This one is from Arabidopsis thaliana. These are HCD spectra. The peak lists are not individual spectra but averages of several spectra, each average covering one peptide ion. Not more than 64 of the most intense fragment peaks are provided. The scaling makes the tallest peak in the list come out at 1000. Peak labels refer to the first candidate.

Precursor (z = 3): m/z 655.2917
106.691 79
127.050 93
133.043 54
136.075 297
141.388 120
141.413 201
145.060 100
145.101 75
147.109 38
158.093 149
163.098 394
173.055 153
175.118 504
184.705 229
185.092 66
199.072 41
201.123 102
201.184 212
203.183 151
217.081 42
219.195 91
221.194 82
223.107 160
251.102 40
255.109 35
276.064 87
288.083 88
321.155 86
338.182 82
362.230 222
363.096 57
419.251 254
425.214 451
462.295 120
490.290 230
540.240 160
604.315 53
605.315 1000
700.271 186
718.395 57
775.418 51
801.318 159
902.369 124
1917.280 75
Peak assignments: 175.118: y1 +R; 338.182: y2 +Y; 425.214: y3 +S; 540.240: y4 +D; 700.271: y5 +C(cam); 801.318: y6 +T; 902.369: y7 +T; 362.230: b1 +(itraq8)-G; 419.251: b2 +G; 490.290: b3 +A; 605.315: b4 +D; 718.395: b5 +L; 775.418: b6 +G; 158.093: y1-NH3; 321.155: y2-NH3; 462.295: a3; 145.060: int. GN(deam)-CO; 173.055: int. GN(deam); 199.072: int. DT-H2O; 217.081: int. DT; 223.107: int. SY-CO; 251.102: int. SY; 276.064: int. C(cam)D; 288.083: int. N(deam)GD; 363.096: int. C(cam)DS; 133.043: Imm-C(cam); 136.075: Imm-Y
Putative peptide: (itraq8)-GGADLGN(deam)GDTTC(cam)DSYR 99%
Calculated monoisotopic mass: 1962.8532 Da
Intensity explained: 70%
Backbone bonds with an ion: 13 of 15